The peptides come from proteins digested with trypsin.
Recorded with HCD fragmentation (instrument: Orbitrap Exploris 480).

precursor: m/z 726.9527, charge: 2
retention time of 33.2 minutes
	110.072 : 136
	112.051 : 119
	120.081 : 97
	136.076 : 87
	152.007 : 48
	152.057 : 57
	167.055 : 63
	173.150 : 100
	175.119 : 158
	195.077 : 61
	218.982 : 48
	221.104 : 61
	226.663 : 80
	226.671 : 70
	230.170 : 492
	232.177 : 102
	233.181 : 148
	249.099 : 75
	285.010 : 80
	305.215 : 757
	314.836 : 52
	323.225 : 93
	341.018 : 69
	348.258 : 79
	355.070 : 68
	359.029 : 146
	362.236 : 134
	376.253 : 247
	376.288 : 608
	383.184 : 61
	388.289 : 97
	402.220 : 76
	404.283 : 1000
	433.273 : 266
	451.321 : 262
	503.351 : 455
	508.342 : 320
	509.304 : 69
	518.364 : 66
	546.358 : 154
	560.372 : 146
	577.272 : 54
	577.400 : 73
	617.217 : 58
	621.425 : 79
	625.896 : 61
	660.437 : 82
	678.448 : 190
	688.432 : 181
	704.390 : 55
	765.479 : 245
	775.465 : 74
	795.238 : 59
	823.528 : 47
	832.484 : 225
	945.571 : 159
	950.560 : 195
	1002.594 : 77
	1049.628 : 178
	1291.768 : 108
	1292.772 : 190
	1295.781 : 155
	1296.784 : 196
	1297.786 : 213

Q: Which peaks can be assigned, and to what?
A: 451.321 [y1 +K(tmtpro)] | 508.342 [y2 +G] | 621.425 [y3 +L] | 678.448 [y4 +G] | 765.479 [y5 +S] | 950.560 [y7 +GQ] | 1049.628 [y8 +V] | 404.283 [b1 +(tmtpro)-V] | 503.351 [b2 +V] | 560.372 [b3 +G] | 688.432 [b4 +Q] | 775.465 [b5 +S] | 832.484 [b6 +G] | 945.571 [b7 +L] | 1002.594 [b8 +G] | 660.437 [y4-H2O] | 376.288 [a1] | 305.215 [tag ion]

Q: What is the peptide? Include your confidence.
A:
- (tmtpro)-VVGQSGLGK(tmtpro) 99%

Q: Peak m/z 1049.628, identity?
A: m/z 1049.628, ion y8, the last 8 residues (VGQSGLGK), charge 1+.

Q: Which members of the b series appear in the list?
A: b1, b2, b3, b4, b5, b6, b7 and b8.

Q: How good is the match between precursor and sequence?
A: Theoretical m/z = 726.9551, thus error = -3.3 ppm.

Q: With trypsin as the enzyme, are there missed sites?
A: No site was missed.